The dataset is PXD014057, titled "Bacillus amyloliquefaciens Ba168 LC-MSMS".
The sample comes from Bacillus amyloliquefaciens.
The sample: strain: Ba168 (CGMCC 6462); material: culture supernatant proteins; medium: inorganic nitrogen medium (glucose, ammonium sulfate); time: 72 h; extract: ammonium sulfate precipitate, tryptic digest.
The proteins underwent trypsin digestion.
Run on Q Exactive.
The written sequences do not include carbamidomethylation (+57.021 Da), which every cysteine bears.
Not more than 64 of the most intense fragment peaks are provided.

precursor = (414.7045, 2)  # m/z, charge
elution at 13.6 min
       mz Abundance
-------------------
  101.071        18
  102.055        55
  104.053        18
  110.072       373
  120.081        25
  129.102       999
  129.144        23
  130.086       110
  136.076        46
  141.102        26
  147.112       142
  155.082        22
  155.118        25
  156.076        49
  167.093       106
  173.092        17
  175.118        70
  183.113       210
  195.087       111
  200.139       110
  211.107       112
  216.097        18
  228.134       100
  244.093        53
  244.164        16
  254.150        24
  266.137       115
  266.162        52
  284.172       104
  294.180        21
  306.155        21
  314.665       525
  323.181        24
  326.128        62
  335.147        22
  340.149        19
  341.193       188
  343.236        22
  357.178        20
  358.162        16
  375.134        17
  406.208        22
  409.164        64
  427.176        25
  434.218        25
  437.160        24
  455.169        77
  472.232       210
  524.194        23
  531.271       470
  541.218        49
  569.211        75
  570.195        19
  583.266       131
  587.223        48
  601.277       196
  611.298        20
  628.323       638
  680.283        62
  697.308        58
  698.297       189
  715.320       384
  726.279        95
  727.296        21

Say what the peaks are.
  147.112 y1 +K
  284.172 y2 +H
  341.193 y3 +G
  472.232 y4 +M
  601.277 y5 +E
  715.320 y6 +N
  358.162 y6 2+
  228.134 b2 +LN
  357.178 b3 +E
  129.102 y1-H2O
  130.086 y1-NH3
  266.162 y2-H2O
  323.181 y3-H2O
  583.266 y5-H2O
  697.308 y6-H2O
  698.297 y6-NH3
  211.107 b2-NH3
  340.149 b3-NH3
  200.139 a2
  326.128 internal-MGH
  375.134 internal-NEM
  455.169 internal-EMGH
  102.055 immonium E
  104.053 immonium M
  110.072 immonium H

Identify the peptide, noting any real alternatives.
{"LNEMGHK": "99%"}